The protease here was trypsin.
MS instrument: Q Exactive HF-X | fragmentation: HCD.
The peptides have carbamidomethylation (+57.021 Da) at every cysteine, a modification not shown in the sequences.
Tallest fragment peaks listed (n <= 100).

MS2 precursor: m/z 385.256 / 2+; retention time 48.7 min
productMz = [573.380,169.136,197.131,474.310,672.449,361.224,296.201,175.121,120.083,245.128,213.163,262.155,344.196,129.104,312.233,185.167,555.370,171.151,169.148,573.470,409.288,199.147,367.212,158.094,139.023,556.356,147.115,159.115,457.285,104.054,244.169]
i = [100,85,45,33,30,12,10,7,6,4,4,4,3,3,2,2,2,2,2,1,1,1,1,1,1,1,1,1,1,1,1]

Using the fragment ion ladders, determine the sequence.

The precursor ion (m/z 385.256, charge 2+) has a neutral mass of 768.497 Da.

y ladder as read from the C-terminus, with water plus a proton (19.018) as the base:
y1 175.121: +156.103 = R
y2 262.155: +87.034 = S
y3 361.224: +99.069 = V
y4 474.310: +113.086 = L/I
y5 573.380: +99.070 = V
y6 672.449: +99.069 = V
Whole peptide (MH+) minus the last y ion: 97.06 = P

b series, read from the N-terminus, beginning at a proton (1.007):
b2 197.131: +196.124 = possibly P + V (order not shown)
b3 296.201: +99.070 = V
b4 409.288: +113.087 = L/I
The gap from the last b ion to the whole peptide (MH+, less water) is 342.21, which corresponds to an unread stretch

So the match is PVVLVSR, and its mass works out to 768.486 Da. Caveat: nothing in these steps tells L from I.

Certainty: very strong, 98%
Ion assignments: 573.380 is y5 | 169.136 is a2 | 197.131 is b2 | 474.310 is y4 | 672.449 is y6 | 361.224 is y3 | 296.201 is b3 | 175.121 is y1 | 245.128 is y2-17 | 213.163 is internal-VL | 262.155 is y2 | 344.196 is y3-17 | 312.233 is internal-VVL | 185.167 is internal-VL-28 | 555.370 is y5-18 | 171.151 is internal-VV-28 | 409.288 is b4 | 199.147 is internal-VV | 158.094 is y1-17 | 556.356 is y5-17 | 457.285 is y4-17